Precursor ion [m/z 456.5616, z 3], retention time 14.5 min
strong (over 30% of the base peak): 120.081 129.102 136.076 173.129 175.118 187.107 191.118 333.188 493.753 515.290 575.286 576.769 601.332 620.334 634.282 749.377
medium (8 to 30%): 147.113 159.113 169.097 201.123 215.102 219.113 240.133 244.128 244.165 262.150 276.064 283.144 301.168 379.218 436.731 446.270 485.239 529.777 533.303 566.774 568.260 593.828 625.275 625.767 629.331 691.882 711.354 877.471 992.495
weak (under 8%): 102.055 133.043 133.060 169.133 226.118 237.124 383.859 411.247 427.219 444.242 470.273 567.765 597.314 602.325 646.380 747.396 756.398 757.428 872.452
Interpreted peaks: 175.118 y1, 515.290 y4, 629.331 y5, 757.428 y6, 379.218 y6^2, 872.452 y7, 436.731 y7^2, 493.753 y8^2, 575.286 y9^2, 383.859 y9^3, 219.113 b2, 485.239 y8-NH3^2, 566.774 y9-NH3^2, 191.118 a2, 120.081 imm(F), 136.076 imm(Y)
Likeliest peptide: AFYNDKNPKDR
Confidence: secure, 99%
PTMs: none
Intensity explained: 35%
Bonds covered: 7 of 10
Likely interfering peptide: VDC[Carbamidomethyl]DKESSIASR/3 at m/z 456.21, with 215.102 b2, 262.150 y2, 333.188 y3, 446.270 y4, 533.303 y5, 620.334 y6, 749.377 y7, 877.471 y8, 992.495 y9

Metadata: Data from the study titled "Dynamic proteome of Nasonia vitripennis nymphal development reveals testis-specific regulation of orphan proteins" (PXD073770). Organism of origin: Nasonia vitripennis. Enzyme used for proteolysis: trypsin. Run on Q Exactive HF.